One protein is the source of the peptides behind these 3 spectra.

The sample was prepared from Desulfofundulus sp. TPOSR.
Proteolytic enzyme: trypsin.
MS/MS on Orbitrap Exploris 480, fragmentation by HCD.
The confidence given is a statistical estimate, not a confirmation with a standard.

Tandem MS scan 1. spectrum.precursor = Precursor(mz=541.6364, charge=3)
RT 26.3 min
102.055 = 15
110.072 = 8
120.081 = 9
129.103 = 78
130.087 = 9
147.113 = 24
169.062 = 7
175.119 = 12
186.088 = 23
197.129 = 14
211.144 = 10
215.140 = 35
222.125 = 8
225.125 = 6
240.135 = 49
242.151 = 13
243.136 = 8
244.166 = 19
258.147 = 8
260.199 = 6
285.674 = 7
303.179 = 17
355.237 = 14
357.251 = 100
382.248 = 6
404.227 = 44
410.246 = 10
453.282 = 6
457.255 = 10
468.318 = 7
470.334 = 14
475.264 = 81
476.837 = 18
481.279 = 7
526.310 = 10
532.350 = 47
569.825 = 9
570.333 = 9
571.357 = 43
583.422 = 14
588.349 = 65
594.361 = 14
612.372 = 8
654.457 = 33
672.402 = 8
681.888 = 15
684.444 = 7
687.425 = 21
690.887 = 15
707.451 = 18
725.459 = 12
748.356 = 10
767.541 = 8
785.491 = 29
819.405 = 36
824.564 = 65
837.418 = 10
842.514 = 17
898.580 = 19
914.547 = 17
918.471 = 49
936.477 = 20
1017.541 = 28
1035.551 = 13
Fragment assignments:
- 175.119: y1 +R
- 303.179: y3 +GA
- 404.227: y4 +T
- 475.264: y5 +A
- 588.349: y6 +L
- 687.425: y7 +V
- 914.547: y10 +GAV
- 526.310: y11++ +H
- 569.825: y12++ +S
- 690.887: y14++ +EI
- 243.136: b2 +EL
- 837.418: b8
- 936.477: b9 +V
- 1035.551: b10 +V
- 457.255: y5-H2O
- 570.333: y6-H2O
- 285.674: y6-H2O++
- 681.888: y14-H2O++
- 225.125: b2-H2O
- 819.405: b8-H2O
- 918.471: b9-H2O
- 1017.541: b10-H2O
- 102.055: a1
- 215.140: a2
- 110.072: H immonium
Peptide candidates: {"ELEISHGAVVLATGAR": "99%"}
Another precursor seems to contribute: EKGLALIPLK, charge 2, m/z 541.35; its peaks: y1 147.113, b2 258.147, y2 260.199, y3 357.251, y4 470.334, y5 583.422, b6 612.372, y6 654.457, b7 725.459, y7 767.541, y8 824.564

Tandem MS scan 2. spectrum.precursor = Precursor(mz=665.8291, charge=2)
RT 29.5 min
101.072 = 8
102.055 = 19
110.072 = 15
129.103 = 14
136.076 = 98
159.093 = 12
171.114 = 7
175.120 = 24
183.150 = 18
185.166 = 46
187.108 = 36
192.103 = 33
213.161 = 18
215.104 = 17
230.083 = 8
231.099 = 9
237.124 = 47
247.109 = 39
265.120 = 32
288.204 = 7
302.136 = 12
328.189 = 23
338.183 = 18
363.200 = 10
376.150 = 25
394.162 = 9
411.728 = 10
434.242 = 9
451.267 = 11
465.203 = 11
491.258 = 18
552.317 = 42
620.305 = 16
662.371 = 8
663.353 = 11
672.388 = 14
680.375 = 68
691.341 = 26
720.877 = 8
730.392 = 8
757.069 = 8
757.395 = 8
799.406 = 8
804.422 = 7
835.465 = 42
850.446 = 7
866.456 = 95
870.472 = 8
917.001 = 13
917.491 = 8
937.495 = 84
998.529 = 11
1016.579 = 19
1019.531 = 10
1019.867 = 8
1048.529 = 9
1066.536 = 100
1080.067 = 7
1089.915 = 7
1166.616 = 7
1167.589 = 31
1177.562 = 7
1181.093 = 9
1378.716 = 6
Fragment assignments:
- 175.120: y1 +R
- 338.183: y2 +Y
- 451.267: y3 +I
- 552.317: y4 +T
- 680.375: y5 +Q
- 866.456: y6 +W
- 937.495: y7 +A
- 1066.536: y8 +E
- 1167.589: y9 +T
- 265.120: b2 +YT
- 394.162: b3 +E
- 465.203: b4 +A
- 434.242: y3-NH3
- 662.371: y5-H2O
- 663.353: y5-NH3
- 1048.529: y8-H2O
- 247.109: b2-H2O
- 376.150: b3-H2O
- 237.124: a2
- 231.099: int(TE)
- 302.136: int(TEA)
- 101.072: Q immonium
- 102.055: E immonium
- 136.076: Y immonium
- 159.093: W immonium
Peptide candidates: {"YTEAWQTIYR": "99%"}

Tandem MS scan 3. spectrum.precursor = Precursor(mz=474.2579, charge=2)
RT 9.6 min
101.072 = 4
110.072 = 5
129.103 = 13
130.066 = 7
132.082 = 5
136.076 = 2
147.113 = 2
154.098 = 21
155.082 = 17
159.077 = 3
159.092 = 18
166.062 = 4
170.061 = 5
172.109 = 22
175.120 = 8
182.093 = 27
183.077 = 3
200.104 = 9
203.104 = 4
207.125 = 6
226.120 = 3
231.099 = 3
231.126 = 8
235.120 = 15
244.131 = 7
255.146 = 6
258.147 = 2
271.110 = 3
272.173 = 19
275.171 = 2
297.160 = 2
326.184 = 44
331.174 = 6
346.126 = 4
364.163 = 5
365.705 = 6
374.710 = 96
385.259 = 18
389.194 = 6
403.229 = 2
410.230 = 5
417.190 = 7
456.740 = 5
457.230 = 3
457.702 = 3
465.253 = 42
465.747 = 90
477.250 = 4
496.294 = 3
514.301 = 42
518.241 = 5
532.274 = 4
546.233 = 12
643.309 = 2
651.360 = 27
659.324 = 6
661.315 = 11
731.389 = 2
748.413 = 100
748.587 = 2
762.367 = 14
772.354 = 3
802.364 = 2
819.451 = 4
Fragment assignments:
- 175.120: y1 +R
- 272.173: y2 +P
- 385.259: y3 +I
- 514.301: y4 +E
- 651.360: y5 +H
- 326.184: y5++
- 748.413: y6 +P
- 374.710: y6++
- 819.451: y7 +A
- 410.230: y7++
- 200.104: b2 +QA
- 297.160: b3 +P
- 255.146: y2-NH3
- 496.294: y4-H2O
- 731.389: y6-NH3
- 365.705: y6-H2O++
- 182.093: b2-H2O
- 183.077: b2-NH3
- 417.190: b4-NH3
- 546.233: b5-NH3
- 659.324: b6-NH3
- 101.072: a1
- 172.109: a2
- 465.253: prec-H2O++
- 465.747: prec-NH3++
- 207.125: int(PH-CO)
- 235.120: int(PH)
- 364.163: int(PHE)
- 477.250: int(PHEI)
- 110.072: H immonium
Peptide candidates: {"QAPHEIPR": "99%"}

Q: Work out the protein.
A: NADPH-dependent glutamate synthase beta chain (SAMN02745219_00786, A0A1M6CWT1, Desulfofundulus thermosubterraneus).

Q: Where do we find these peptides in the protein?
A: YTEAWQTIYR (183-192), QAPHEIPR (579-586), ELEISHGAVVLATGAR (1157-1172).

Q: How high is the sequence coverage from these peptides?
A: In residues: 34 of 1176, or 3%.